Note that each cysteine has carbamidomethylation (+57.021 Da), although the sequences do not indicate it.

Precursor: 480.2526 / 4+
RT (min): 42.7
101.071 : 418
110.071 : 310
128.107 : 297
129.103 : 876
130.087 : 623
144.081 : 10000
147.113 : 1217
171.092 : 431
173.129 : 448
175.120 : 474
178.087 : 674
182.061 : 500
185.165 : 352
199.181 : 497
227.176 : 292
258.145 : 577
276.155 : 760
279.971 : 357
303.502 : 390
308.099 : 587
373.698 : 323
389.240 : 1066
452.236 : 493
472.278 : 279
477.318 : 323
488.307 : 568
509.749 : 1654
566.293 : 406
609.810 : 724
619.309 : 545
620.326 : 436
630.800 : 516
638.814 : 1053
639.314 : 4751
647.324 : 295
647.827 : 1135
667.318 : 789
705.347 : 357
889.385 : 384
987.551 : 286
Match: ILGTSLDSIDEAEDRKR (confidence 0.99)
Molecular formula: C79H136N24O31; Calculated mass: 1916.9803 Da; Mass error: +0.5 ppm; Explained intensity: 15%; Backbone bonds with an ion: 8 of 16; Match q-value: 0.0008; Residues the ladder does not order: G3-S5, E11-K16
Fragment annotation:
101.071 : 418 <none>
110.071 : 310 <none>
128.107 : 297 <none>
129.103 : 876 <none>
130.087 : 623 <none>
144.081 : 10000 <none>
147.113 : 1217 <none>
171.092 : 431 <none>
173.129 : 448 <none>
175.120 : 474 <y1>
178.087 : 674 <none>
182.061 : 500 <none>
185.165 : 352 <none>
199.181 : 497 <a2>
227.176 : 292 <b2>
258.145 : 577 <none>
276.155 : 760 <none>
279.971 : 357 <none>
303.502 : 390 <none>
308.099 : 587 <none>
373.698 : 323 <none>
389.240 : 1066 <none>
452.236 : 493 <y7^2>
472.278 : 279 <b5>
477.318 : 323 <none>
488.307 : 568 <none>
509.749 : 1654 <y8^2>
566.293 : 406 <y9^2>
609.810 : 724 <y10^2>
619.309 : 545 <none>
620.326 : 436 <none>
630.800 : 516 <none>
638.814 : 1053 <none>
639.314 : 4751 <none>
647.324 : 295 <none>
647.827 : 1135 <none>
667.318 : 789 <y11^2>
705.347 : 357 <none>
889.385 : 384 <none>
987.551 : 286 <none>

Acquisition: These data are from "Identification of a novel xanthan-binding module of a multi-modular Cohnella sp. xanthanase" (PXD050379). Sample from Cohnella sp. Digestion of the proteins employed trypsin. Which instrument and fragmentation? Q Exactive HF and HCD.